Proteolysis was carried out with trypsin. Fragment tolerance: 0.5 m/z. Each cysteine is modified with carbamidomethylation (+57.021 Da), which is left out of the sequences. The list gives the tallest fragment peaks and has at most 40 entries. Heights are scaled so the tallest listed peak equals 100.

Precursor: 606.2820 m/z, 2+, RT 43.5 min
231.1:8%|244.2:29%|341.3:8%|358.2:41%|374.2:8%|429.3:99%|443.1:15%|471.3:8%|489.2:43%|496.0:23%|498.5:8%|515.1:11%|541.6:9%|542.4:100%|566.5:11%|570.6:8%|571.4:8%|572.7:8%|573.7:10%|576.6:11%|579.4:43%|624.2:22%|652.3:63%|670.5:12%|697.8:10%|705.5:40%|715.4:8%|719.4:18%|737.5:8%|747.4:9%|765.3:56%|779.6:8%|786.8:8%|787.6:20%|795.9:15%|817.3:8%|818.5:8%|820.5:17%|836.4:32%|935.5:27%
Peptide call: EFDDYIANPK (confidence 99%)
Modifications: none; Formula: C55H78N12O19; Calculated monoisotopic mass: 1210.5506 Da; Precursor error: -1.0 ppm; Observed mass: 1210.549 Da
Ion assignments:
244.2: y(2)
341.3: y(3)-NH3
358.2: y(3)
374.2: b(3)-H2O
429.3: y(4)
489.2: b(4)-H2O
542.4: y(5)
652.3: b(5)-H2O
705.5: y(6)
765.3: b(6)-H2O
820.5: y(7)
836.4: b(7)-H2O
935.5: y(8)